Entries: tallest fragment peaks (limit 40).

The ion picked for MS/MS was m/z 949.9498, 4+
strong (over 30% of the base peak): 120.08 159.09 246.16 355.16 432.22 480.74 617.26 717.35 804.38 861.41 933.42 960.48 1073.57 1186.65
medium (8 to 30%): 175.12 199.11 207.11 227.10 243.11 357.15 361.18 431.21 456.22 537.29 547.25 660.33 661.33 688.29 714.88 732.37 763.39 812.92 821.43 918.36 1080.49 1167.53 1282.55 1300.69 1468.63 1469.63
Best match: [+229.1629]-ETNSAEVLLNQNVAPEQFDWDSFESGLDADAR (99%)
Chemical formula: C161[13C]4H247N42[15N]O60
Mass error: -0.1 ppm
Intensity explained: 86%
Bonds covered: 20 of 31
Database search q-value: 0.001
Residues whose order the peaks leave open: E1-S4, Q11-D19
Annotated peaks: 120.08 is imm. F; 159.09 is imm. W; 175.12 is y_1; 199.11 is internal PE-CO; 227.10 is internal PE; 243.11 is internal NQ; 246.16 is y_2; 355.16 is internal PEQ; 357.15 is internal NQN; 361.18 is y_3; 432.22 is y_4; 456.22 is internal NQNV; 547.25 is y_5; 617.26 is internal PEQFD; 660.33 is y_6; 661.33 is b_4; 717.35 is y_7; 732.37 is b_5; 804.38 is y_8; 861.41 is b_6; 933.42 is y_9; 960.48 is b_7; 1073.57 is b_8; 1080.49 is y_10; 1167.53 is y_11; 1186.65 is b_9; 1282.55 is y_12; 1300.69 is b_10; 1468.63 is y_13; 1469.63 is y_13 isotope

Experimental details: The biological source of the sample is Chryseobacterium sp. P567. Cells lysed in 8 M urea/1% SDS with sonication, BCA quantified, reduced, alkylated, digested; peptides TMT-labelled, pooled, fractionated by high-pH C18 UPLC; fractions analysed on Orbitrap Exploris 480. Experimental condition: strain: WX1; material: cells; time: 24 h; medium: doxycycline degradation medium. Proteolysis was carried out with trypsin. Fragmentation was carried out by HCD, with Orbitrap Exploris 480 as the instrument.